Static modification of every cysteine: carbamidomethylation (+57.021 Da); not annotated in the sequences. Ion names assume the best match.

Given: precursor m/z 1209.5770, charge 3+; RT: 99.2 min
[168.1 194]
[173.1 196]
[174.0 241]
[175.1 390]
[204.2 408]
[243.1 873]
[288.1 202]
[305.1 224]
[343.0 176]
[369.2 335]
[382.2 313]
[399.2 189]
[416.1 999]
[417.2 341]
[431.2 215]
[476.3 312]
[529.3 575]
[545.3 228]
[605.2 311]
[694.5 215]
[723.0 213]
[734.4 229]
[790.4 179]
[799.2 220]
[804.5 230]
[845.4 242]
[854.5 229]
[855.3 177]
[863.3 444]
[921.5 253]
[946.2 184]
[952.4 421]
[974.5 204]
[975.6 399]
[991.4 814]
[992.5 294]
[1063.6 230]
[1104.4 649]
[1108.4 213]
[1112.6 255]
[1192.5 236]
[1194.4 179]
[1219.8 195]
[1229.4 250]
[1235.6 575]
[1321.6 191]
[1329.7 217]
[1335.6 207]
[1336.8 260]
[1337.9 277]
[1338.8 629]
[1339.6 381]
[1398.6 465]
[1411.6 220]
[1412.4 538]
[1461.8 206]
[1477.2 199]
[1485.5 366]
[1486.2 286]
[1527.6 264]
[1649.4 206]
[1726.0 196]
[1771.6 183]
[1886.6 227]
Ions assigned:
- 175.1: y1
- 845.4: y7
- 1063.6: y9
- 1192.5: y10
- 734.4: y12^2
- 799.2: y13^2
- 1726.0: y14
- 863.3: y14^2
- 1229.4: y20^2
- 1338.8: y22^2
- 1412.4: y23^2
- 1461.8: y24^2
- 1649.4: y29^2
- 804.5: b9
- 476.3: b10^2
- 399.2: y3-H2O
- 974.5: y8-H2O
- 1329.7: y22-H2O^2
- 369.2: b4-H2O
- 173.1: a2
Top hit: TVEGGSSSVFSMFDQTQIQ[+0.9840]EFKEAFTVIDQNR
Certainty: 0.55
Other candidates: TVEGGSSSVFSMFDQTQIQEFKEAFTVIDQNR via the M+1 peak (prob. 0.25)
Precursor neutral mass: 3625.709 Da

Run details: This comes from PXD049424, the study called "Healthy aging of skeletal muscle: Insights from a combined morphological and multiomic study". Organism: Homo sapiens. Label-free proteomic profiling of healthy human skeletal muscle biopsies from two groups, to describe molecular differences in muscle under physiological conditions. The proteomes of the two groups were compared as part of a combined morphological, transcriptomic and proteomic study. Recorded for this sample: material: skeletal muscle biopsy; clinical group: healthy (no neuromuscular disorder); extract: whole tissue protein lysate, tryptic digest. Digestion: trypsin. The instrument was Orbitrap Fusion Lumos, and the fragmentation method was HCD. MS2 resolution: low (0.5 m/z tolerance).